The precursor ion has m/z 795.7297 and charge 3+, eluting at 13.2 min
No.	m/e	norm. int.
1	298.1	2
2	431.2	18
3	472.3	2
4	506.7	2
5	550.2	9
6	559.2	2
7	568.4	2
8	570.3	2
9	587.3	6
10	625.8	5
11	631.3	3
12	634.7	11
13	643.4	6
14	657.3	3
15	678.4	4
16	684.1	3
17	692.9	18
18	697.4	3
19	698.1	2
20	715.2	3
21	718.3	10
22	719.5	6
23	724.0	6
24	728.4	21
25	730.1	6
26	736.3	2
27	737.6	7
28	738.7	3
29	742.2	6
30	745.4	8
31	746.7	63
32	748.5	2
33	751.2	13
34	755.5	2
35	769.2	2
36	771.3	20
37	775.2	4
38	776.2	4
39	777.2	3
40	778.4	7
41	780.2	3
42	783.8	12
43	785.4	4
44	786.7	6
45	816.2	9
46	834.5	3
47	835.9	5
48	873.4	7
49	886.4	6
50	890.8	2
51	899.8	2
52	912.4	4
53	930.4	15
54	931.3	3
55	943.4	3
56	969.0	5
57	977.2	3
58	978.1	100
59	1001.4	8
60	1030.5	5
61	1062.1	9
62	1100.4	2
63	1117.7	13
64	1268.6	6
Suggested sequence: (tmt)-AGTATSPAGSSPAVAGGTQRPAED
Confidence: 0.99
Chemical formula: C95[13C]4H162N29[15N]O38 | Precursor error: -4.1 ppm | Source protein: Treacle protein (TCOF1, Q13428) | Location: 669-692 | Precursor neutral mass: 2384.167 Da | Termini: one end was not made by the enzyme | Order not fixed by the main ion series: A1-T5, P7-A8, P12-A13, P21-A22, E23-D24
Explained peaks: 431.2 -> y4, 587.3 -> y5, 715.2 -> y6, 816.2 -> y7, 873.4 -> y8, 930.4 -> y9, 1001.4 -> y10, 1100.4 -> y11, 1268.6 -> y13, 678.4 -> y14^2+, 834.5 -> y18^2+, 631.3 -> b5, 718.3 -> b6, 886.4 -> b8, 943.4 -> b9, 1030.5 -> b10, 643.4 -> b13^2+, 692.9 -> b14^2+, 728.4 -> b15^2+, 785.4 -> b17^2+, 835.9 -> b18^2+, 978.1 -> b20^2+, 1062.1 -> b22^2+, 697.4 -> y6-18, 912.4 -> y9-18, 634.7 -> y13^2+ or b13-18^2+, 1117.7 -> b11 or b23-18^2+, 931.3 -> y9 isotope

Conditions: Sample: Homo sapiens. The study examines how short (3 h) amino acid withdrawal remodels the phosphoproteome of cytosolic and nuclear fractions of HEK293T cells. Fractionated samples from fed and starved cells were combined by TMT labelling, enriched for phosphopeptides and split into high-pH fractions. Sample details: strain: HEK293T; material: cells; extract: phosphopeptide enrichment (Fe-NTA); fraction: 4. Digestion: trypsin. Peptides were fragmented with CID and the spectra were recorded on Orbitrap Fusion Lumos. Fragment m/z values are accurate only to about 0.5.